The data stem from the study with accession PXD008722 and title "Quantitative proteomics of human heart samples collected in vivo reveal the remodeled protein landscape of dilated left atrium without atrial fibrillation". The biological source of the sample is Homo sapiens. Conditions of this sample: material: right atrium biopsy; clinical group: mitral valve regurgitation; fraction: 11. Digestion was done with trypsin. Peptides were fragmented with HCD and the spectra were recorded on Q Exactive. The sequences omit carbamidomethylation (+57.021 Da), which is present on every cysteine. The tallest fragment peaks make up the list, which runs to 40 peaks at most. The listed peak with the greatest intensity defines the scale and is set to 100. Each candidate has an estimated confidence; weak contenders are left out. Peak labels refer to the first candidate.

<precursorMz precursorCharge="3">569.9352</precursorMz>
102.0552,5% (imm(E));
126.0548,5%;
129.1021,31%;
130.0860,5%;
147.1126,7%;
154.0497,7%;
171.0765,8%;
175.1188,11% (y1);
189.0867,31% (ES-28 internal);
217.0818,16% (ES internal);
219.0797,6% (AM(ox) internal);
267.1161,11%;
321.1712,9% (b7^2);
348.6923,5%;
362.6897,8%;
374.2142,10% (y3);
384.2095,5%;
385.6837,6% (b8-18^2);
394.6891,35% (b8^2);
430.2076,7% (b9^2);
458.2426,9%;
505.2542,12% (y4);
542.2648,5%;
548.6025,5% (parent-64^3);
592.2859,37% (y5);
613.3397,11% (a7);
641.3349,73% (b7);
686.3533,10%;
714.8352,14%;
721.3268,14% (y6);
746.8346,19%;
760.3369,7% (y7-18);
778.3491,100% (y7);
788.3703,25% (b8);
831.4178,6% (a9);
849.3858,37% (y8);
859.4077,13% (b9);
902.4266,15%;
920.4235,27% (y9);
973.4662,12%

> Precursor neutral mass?
That works out to 1706.784 Da: (m/z − 1.00728) × 3.

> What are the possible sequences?
VREGGAAM(ox)AAGESMAQR
Estimated confidence: 99%
Could also be: none in contention

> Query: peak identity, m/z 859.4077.
The ion observed at m/z 859.4077 is b9. It represents the first 9 residues (VREGGAAMA), charge 1+.